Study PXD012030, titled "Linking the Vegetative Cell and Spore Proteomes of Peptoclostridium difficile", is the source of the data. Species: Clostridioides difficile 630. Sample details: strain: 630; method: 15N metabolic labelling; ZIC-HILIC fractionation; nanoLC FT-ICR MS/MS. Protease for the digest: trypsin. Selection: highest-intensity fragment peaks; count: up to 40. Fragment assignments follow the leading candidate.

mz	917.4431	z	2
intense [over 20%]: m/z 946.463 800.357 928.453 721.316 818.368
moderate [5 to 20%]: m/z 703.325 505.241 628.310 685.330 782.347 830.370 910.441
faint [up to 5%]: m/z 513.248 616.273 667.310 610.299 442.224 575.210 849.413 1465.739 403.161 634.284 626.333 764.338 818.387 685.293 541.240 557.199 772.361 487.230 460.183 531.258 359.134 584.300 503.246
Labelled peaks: 505.241 y4+; 634.284 y5+ +E; 721.316 y6+ +S; 849.413 y7+ +K; 946.463 y8+ +P; 531.258 b6+; 487.230 y4-H2O+; 616.273 y5-H2O+; 928.453 y8-H2O+; 513.248 b6-H2O+; 626.333 b7-H2O+; 359.134 int WGD; 403.161 int SEW; 460.183 int SEWG; 628.310 int PKSEW; 685.330 int PKSEWG
Best hit: GSALMALEDPKSEWGDK, 90%
Molecular formula: C79H124N20O28S; Precursor mass error: +5.5 ppm; Share of listed intensity explained: 60%; Bonds covered: 6 of 16; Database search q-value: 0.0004; Protein: Elongation factor Tu (tuf1, Q18CE4); Position in protein: 174-190; Taxon: Clostridioides difficile; Order taken from the database: G1-A6, L7-D9, W14-K17